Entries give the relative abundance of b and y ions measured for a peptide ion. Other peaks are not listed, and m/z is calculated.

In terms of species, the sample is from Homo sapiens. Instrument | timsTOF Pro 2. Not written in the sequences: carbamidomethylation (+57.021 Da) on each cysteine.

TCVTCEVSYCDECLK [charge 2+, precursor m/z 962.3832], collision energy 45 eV
- [262.086]=69 b2+
- [361.154]=58 b3+
- [420.228]=100 y3+
- [462.202]=100 b4+
- [549.270]=63 y4+
- [622.232]=50 b5+
- [664.297]=31 y5+
- [751.275]=67 b6+
- [824.328]=39 y6+
- [850.343]=66 b7+
- [937.375]=31 b8+
- [1074.423]=60 y8+
- [1100.439]=31 b9+
- [1173.491]=34 y9+
- [1302.534]=14 y10+

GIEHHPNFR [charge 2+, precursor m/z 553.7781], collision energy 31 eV
- [322.187]=21 y2+
- [436.230]=61 y3+
- [437.214]=20 b4+
- [533.283]=65 y4+
- [574.273]=47 b5+
- [670.342]=100 y5+
- [671.326]=43 b6+
- [807.401]=39 y6+
- [936.443]=58 y7+

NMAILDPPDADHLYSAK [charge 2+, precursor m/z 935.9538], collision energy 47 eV
- [246.091]=100 b2+
- [317.128]=47 b3+
- [430.212]=80 b4+
- [468.245]=38 y4+
- [543.296]=24 b5+
- [581.329]=22 y5+
- [658.323]=47 b6+
- [718.388]=12 y6+
- [833.415]=12 y7+
- [904.452]=24 y8+
- [1019.479]=29 y9+
- [1116.532]=24 y10+
- [1213.585]=77 y11+
- [1290.578]=29 b12+
- [1328.612]=26 y12+
- [1403.662]=17 b13+
- [1441.696]=29 y13+
- [1554.780]=15 y14+

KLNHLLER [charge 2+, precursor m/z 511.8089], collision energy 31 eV
- [175.119]=36 y1+
- [242.186]=26 b2+
- [417.246]=30 y3+
- [493.288]=24 b4+
- [530.330]=100 y4+
- [606.372]=55 b5+
- [667.389]=51 y5+
- [719.456]=23 b6+
- [781.432]=53 y6+
- [848.499]=21 b7+
- [894.516]=56 y7+

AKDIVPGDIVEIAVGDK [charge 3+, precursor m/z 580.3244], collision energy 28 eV
- [315.166]=39 b3+
- [415.735]=63 y8++
- [418.230]=38 y4+
- [489.267]=67 y5+
- [504.790]=26 b10++
- [527.319]=30 b5+
- [602.351]=100 y6+
- [606.827]=63 y12++
- [681.393]=35 b7+
- [731.393]=63 y7+
- [739.417]=46 b15++
- [796.420]=81 b8+
- [830.462]=34 y8+
- [909.504]=50 b9+
- [943.546]=51 y9+
- [1008.572]=29 b10+
- [1137.615]=34 b11+

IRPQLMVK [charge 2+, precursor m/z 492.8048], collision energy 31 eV
- [367.245]=41 b3+
- [377.222]=40 y3+
- [495.304]=53 b4+
- [608.388]=31 b5+
- [715.417]=41 y6+
- [739.428]=100 b6+
- [838.497]=36 b7+

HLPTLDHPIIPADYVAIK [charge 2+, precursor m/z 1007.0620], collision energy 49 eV
- [251.150]=41 b2+
- [331.234]=61 y3+
- [430.302]=48 y4+
- [449.251]=16 b4+
- [562.335]=30 b5+
- [593.366]=65 y5+
- [677.362]=100 b6+
- [708.393]=40 y6+
- [779.430]=18 y7+
- [814.421]=41 b7+
- [876.483]=86 y8+
- [911.473]=26 b8+
- [989.567]=23 y9+
- [1024.557]=32 b9+
- [1137.641]=31 b10+
- [1199.703]=66 y11+
- [1336.762]=29 y12+
- [1420.758]=20 b13+
- [1451.789]=48 y13+

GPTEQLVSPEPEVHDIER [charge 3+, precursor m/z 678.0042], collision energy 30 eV
- [385.172]=30 b4+
- [417.246]=40 y3+
- [497.751]=100 y8++
- [513.230]=43 b5+
- [532.273]=37 y4+
- [562.273]=32 y9++
- [610.799]=36 y10++
- [626.314]=50 b6+
- [654.315]=89 y11++
- [669.331]=36 y5+
- [703.849]=31 y12++
- [725.383]=27 b7+
- [812.415]=6 b8+
- [824.420]=27 y14++
- [909.468]=29 b9+
- [929.447]=24 b17++
- [939.466]=33 y16++
- [994.495]=63 y8+
- [1038.510]=12 b10+
- [1123.538]=4 y9+
- [1220.591]=18 y10+
- [1264.606]=23 b12+
- [1307.623]=39 y11+
- [1406.691]=18 y12+

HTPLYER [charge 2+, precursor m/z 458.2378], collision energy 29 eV
- [239.114]=39 b2+
- [449.251]=41 b4+
- [467.225]=50 y3+
- [580.309]=77 y4+
- [677.362]=100 y5+
- [778.409]=24 y6+

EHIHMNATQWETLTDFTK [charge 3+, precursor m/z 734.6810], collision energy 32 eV
- [395.229]=13 y3+
- [611.304]=44 y5+
- [624.783]=60 b10++
- [634.812]=100 y10++
- [689.304]=46 b11++
- [724.388]=14 y6+
- [825.435]=47 y7+
- [833.372]=60 b7+
- [934.420]=63 b8+
- [954.478]=47 y8+
- [1062.479]=46 b9+